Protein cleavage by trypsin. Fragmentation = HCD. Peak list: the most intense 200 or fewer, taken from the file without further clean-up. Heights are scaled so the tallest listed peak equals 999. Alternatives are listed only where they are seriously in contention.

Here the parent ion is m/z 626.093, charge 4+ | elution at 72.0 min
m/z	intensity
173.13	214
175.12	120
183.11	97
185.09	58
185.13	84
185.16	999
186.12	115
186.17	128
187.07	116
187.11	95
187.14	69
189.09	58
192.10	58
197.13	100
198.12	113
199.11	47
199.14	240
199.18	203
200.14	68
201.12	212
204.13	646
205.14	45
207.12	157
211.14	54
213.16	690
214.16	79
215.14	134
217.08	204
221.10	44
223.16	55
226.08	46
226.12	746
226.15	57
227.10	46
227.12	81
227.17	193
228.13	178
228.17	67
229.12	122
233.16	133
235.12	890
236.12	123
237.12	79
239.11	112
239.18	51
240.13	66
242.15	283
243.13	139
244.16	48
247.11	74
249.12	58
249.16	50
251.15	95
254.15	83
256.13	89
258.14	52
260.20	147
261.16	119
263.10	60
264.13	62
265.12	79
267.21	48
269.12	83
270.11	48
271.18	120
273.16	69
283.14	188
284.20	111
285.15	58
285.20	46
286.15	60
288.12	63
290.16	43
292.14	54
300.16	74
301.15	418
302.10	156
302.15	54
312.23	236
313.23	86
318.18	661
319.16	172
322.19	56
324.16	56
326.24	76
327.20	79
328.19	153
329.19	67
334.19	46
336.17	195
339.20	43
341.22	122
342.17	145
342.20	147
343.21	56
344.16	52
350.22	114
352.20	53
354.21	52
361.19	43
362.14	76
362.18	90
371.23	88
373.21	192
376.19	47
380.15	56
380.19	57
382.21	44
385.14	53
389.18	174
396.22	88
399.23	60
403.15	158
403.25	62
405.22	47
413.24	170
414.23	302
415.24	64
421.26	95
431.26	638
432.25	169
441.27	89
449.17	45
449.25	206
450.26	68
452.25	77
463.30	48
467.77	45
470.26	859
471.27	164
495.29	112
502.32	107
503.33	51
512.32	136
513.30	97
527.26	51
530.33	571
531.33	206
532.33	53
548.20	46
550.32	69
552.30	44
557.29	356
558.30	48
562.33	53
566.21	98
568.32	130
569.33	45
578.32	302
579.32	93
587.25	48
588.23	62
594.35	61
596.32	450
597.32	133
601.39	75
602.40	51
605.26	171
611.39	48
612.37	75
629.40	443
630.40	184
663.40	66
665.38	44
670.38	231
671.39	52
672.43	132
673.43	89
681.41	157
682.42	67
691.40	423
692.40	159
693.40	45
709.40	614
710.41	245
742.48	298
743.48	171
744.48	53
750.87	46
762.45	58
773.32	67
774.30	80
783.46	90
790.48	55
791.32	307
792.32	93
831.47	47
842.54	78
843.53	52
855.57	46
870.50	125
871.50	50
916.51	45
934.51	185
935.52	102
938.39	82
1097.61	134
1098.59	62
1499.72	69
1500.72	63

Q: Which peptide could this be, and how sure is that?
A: PHTLFLPQYTDADFILVVLNGK [99%]

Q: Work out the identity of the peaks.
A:
y2-H2O: 186.12
y2-NH3: 187.11
y2: 204.13
y2 isotope: 205.14
a2: 207.12
b2: 235.12
b2 isotope: 236.12
int TDA-H2O: 270.11
int LNG: 285.15
int TDA: 288.12
y3-NH3: 301.15
int DAD: 302.10
y3-NH3 isotope: 302.15
int LVV: 312.23
y3: 318.18
int ILV: 326.24
int VLN: 327.20
int HTL-H2O: 334.19
b3: 336.17
int LPQ: 339.20
int HTL: 352.20
int YTD-H2O: 362.14
int DFI: 376.19
int YTD: 380.15
int PQY: 389.18
int TDAD: 403.15
y4-NH3: 414.23
y4-NH3 isotope: 415.24
a4: 421.26
y4: 431.26
int DADF: 449.17
b4: 449.25
b8++: 467.77
y5-NH3: 513.30
y5: 530.33
y5 isotope: 531.33
y5 2nd isotope: 532.33
a5: 568.32
a5 isotope: 569.33
b5: 596.32
b5 isotope: 597.32
int PQYTD: 605.26
y6-NH3: 612.37
y6: 629.40
y6 isotope: 630.40
a6: 681.41
b6-H2O: 691.40
b6-H2O isotope: 692.40
b6: 709.40
b6 isotope: 710.41
y7: 742.48
y7 isotope: 743.48
y7 2nd isotope: 744.48
y8: 855.57
b8-H2O: 916.51
b8: 934.51
b8 isotope: 935.52
b13: 1499.72
b13 isotope: 1500.72

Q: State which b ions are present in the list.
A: b2, b3, b4, b5, b6, b8 and b13.